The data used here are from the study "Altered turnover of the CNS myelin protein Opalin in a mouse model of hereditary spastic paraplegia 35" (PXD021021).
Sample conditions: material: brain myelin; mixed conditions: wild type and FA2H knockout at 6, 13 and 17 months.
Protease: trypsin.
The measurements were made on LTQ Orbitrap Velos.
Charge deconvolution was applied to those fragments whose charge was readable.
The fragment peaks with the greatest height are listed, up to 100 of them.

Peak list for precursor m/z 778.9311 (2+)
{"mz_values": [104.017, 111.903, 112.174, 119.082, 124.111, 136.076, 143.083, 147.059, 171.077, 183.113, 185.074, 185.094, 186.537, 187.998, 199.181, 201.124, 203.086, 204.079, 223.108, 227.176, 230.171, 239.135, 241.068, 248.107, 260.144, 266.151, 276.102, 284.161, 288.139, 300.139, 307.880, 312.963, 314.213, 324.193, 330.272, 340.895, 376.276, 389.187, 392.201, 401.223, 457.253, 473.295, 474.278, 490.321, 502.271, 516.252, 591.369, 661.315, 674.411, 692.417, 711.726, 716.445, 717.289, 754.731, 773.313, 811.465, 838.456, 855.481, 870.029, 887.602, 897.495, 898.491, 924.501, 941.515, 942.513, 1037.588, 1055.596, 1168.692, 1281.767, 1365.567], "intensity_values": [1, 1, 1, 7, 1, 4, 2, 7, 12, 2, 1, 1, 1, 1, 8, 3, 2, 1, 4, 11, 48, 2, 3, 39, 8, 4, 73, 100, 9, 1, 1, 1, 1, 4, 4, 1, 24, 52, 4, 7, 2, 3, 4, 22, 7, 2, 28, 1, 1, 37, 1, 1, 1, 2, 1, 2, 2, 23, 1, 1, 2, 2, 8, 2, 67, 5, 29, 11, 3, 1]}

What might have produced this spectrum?
- TC[Propionamide]LLISYTTNK[TMT6plex] (0.99)

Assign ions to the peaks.
376.28 = y_1, 490.32 = y_2, 591.37 = y_3, 692.42 = y_4, 855.48 = y_5, 942.51 = y_6, 1055.60 = y_7, 1168.69 = y_8, 1281.77 = y_9, 276.10 = b_2, 389.19 = b_3, 502.27 = b_4, 473.30 = y_2-NH3, 674.41 = y_4-H2O, 838.46 = y_5-NH3, 924.50 = y_6-H2O, 1037.59 = y_7-H2O, 248.11 = a_2, 474.28 = a_4, 183.11 = int. IS-H2O, 199.18 = int. LL-CO, 201.12 = int. IS, 227.18 = int. LL, 260.14 = int. C[Propionamide]L-CO, 288.14 = int. C[Propionamide]L, 401.22 = int. C[Propionamide]LL, 136.08 = imm Y, 230.17 = intact tag

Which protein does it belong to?
Cell division control protein 42 homolog (Cdc42, P60766), residues 17 to 27.